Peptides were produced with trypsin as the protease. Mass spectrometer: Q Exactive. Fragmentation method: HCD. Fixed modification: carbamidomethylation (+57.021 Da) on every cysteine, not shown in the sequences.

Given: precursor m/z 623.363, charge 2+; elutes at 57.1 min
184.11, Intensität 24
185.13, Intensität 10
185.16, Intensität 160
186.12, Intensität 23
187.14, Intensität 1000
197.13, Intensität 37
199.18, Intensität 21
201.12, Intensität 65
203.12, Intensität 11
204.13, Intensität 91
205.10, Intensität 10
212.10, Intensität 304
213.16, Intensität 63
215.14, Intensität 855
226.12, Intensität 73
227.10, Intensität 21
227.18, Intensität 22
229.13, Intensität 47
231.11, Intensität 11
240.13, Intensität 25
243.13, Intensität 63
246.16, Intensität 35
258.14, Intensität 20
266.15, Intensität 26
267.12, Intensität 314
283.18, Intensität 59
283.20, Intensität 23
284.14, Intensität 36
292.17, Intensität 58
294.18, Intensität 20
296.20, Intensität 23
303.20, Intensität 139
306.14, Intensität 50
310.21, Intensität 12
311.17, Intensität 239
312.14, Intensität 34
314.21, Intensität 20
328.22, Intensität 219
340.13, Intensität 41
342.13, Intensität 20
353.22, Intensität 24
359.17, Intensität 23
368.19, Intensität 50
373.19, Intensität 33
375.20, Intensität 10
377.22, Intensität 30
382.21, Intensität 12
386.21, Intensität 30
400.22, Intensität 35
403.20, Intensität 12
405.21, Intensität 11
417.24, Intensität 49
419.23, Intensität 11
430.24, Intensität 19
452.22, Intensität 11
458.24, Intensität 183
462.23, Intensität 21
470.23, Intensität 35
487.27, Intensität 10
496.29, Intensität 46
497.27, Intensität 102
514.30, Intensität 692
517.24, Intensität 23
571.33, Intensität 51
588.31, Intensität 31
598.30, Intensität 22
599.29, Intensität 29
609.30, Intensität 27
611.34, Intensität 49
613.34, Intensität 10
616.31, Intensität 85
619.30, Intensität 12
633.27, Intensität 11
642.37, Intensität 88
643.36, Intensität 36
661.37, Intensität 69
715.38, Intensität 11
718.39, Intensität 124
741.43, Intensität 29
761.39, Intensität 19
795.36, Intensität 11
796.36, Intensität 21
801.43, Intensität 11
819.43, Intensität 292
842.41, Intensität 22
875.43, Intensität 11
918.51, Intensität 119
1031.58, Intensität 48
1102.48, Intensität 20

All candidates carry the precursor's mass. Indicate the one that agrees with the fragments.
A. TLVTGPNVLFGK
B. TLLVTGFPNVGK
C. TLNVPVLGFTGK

B
Looking at matched b and y ions, we get 4 for A, 11 for B and 3 for C.

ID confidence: 99%
Fragment annotation:
* 204.13 = y2
* 303.20 = y3
* 417.24 = y4
* 514.30 = y5
* 661.37 = y6
* 718.39 = y7
* 819.43 = y8
* 918.51 = y9
* 1031.58 = y10
* 215.14 = b2
* 328.22 = b3
* 186.12 = y2-H2O
* 400.22 = y4-NH3
* 497.27 = y5-NH3
* 801.43 = y8-H2O
* 197.13 = b2-H2O
* 310.21 = b3-H2O
* 187.14 = a2
* 184.11 = internal PN-CO
* 185.16 = internal LV-CO
* 199.18 = internal LL-CO
* 201.12 = internal VT
* 205.10 = internal GF
* 212.10 = internal PN
* 213.16 = internal LV
* 227.18 = internal LL
* 240.13 = internal VTG-H2O
* 258.14 = internal VTG
* 296.20 = internal LVT-H2O
* 306.14 = internal TGF
* 311.17 = internal PNV
* 314.21 = internal LVT
* 359.17 = internal FPN
* 368.19 = internal PNVG
* 403.20 = internal TGFP
* 405.21 = internal VTGF
* 458.24 = internal FPNV